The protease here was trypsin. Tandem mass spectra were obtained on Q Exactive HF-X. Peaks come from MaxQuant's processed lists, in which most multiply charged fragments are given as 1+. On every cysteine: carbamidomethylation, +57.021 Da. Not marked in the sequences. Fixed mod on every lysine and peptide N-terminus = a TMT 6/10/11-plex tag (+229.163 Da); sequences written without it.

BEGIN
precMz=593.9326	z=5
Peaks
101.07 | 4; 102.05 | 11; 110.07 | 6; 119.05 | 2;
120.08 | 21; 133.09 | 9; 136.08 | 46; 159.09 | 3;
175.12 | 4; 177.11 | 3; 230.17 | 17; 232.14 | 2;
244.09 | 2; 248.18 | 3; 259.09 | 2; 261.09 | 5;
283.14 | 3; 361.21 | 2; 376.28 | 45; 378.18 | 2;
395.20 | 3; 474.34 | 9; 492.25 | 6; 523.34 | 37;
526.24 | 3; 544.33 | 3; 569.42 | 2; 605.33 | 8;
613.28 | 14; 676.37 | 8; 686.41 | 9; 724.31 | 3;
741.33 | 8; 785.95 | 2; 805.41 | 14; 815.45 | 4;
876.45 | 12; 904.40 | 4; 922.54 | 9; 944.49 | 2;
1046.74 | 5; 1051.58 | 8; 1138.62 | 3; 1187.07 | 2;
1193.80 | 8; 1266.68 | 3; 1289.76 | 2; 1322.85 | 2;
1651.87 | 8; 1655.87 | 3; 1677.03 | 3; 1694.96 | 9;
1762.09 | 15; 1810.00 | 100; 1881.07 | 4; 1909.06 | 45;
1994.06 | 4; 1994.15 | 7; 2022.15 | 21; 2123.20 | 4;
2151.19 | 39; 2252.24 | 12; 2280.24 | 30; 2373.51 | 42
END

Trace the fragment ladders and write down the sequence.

The precursor m/z of 593.9326 at charge 5+ translates to a neutral mass of 2964.627 Da.

y ladder as read from the C-terminus, with water plus a proton (19.018) as the base:
y1 376.28: +357.26 = K(+229.16)
y2 523.34: +147.06 = F
y3 686.41: +163.07 = Y
y4 815.45: +129.04 = E
y5 944.49: +129.04 = E
Remainder from the last y ion to MH+: 2021.14 = a gap (residues unknown)

b series, reading in from the N-terminus, initial value a proton (1.007):
b ion 922.54: +921.53 = a gap (residues unknown)
b ion 1051.58: +129.04 = E
b ion 1138.62: +87.04 = S
b ion 1266.68: +128.06 = Q
b ion 1694.96: +428.28 = a gap that may be A + K(+229.16) (this step gives no order)
b ion 1810.00: +115.04 = D
b ion 1909.06: +99.06 = V
b ion 2022.15: +113.09 = L/I
b ion 2151.19: +129.04 = E
b ion 2280.24: +129.05 = E
Going from the last b ion to the whole peptide (MH+ minus water): 667.38 = a gap (residues unknown)

So far the sequence reads [921.53 Da]ESQ[428.28 Da]DVLEEYFK, with masses in place of the unread parts. Mass does not tell L from I, so L stands for either.

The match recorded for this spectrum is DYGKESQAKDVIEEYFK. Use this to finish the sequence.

The gap of 921.53 is (tmt)-DYGK(tmt), calculated 921.533.
The gap of 428.28 is AK(tmt), calculated 428.295.
The whole peptide comes to 2964.626 Da, against 2964.627 measured.

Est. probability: 0.99
Assignments:
Imm-Q	101.07
Imm-E	102.05
Imm-F	120.08
Imm-Y	136.08
cleaved tag	230.17
internal-EE	259.09
y1	376.28
y2	523.34
internal-GKE	544.33
y3	686.41
y4	815.45
b4	922.54
y5	944.49
b5	1051.58
b6	1138.62
b7	1266.68
b9	1694.96
b10	1810.00
a11	1881.07
b11	1909.06
a12	1994.15
b12	2022.15
a13	2123.20
b13	2151.19
a14	2252.24
b14	2280.24